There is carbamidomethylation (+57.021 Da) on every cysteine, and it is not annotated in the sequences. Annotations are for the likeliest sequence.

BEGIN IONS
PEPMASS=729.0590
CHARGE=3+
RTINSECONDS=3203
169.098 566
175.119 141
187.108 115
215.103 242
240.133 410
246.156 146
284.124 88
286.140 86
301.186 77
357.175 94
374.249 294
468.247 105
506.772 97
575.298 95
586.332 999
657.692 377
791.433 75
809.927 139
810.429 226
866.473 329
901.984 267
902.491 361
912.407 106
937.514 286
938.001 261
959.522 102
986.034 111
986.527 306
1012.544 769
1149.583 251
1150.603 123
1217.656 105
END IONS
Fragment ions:
ion	m/z
y1 +R	175.12
y3 +AK	374.25
y5 +PD	586.33
y9	1012.54
y9++	506.77
y10 +H	1149.58
y10++	575.30
y14++	809.93
y15++ +L	866.47
y16++ +A	901.98
y17++ +A	937.51
y18++ +P	986.03
y18+++	657.69
b2 +VD	215.10
a2	187.11
int(PA)	169.10
int(PAA)	240.13
int(DPA)	284.12
int(LDQ)	357.18
int(PAALD)	468.25
y14++ M+1	810.43
y16++ M+1	902.49
Leading candidate: VDPAALDQLLHPTLDPDAKR
Posterior probability: 0.99
Modifications: none
Formula: C96H157N27O31
Calculated monoisotopic mass: 2184.1539 Da
Bond coverage: 10 of 19
Neutral mass: 2184.155 Da

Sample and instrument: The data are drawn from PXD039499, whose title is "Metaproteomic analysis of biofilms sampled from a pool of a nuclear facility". Bead-beating extraction, short SDS-PAGE band, reduction and alkylation, trypsin digestion; nanoLC on C18, 60 min gradient, Q Exactive HF data-dependent top20. Enzyme: trypsin. Run on Q Exactive HF.